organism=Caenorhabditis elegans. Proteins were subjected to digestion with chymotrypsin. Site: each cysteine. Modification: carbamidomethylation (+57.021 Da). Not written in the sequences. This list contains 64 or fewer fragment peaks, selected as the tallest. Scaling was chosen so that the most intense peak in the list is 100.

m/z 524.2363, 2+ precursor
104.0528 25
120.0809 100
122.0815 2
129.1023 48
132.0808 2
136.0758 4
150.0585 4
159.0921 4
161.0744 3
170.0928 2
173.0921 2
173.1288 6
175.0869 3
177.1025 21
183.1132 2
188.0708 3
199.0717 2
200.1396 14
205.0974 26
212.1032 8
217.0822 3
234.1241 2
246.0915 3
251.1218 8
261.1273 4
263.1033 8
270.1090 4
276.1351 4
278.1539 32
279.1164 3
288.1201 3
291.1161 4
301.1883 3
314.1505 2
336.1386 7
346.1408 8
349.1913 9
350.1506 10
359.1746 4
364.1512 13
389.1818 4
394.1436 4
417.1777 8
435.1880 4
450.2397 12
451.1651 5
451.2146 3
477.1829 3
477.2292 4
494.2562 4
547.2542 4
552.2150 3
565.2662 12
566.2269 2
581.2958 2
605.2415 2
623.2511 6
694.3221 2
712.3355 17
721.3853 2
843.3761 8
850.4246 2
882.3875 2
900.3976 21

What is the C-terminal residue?
M = methionine.

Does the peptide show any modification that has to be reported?
Nope.

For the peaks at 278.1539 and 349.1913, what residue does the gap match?
The residue matching the gap of 71.0374 is alanine (A), residue mass 71.0371.

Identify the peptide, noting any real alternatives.
FGMFDTAKM
Reliability: 99%

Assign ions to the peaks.
150.06 (y1), 278.15 (y2), 349.19 (y3), 450.24 (y4), 565.27 (y5), 712.34 (y6), 843.38 (y7), 900.40 (y8), 205.10 (b2), 336.14 (b3), 261.13 (y2-NH3), 547.25 (y5-H2O), 694.32 (y6-H2O), 882.39 (y8-H2O), 177.10 (a2), 173.09 (int. TA), 199.07 (int. DT-H2O), 200.14 (int. AK), 217.08 (int. DT), 251.12 (int. MF-CO), 263.10 (int. FD), 270.11 (int. DTA-H2O), 279.12 (int. MF), 288.12 (int. DTA), 301.19 (int. TAK), 346.14 (int. FDT-H2O), 364.15 (int. FDT), 394.14 (int. MFD), 435.19 (int. FDTA), 451.17 (int. GMFD), 104.05 (imm M), 120.08 (imm F)

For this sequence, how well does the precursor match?
Referenced to the computed m/z of 524.2355, the error is +1.5 ppm.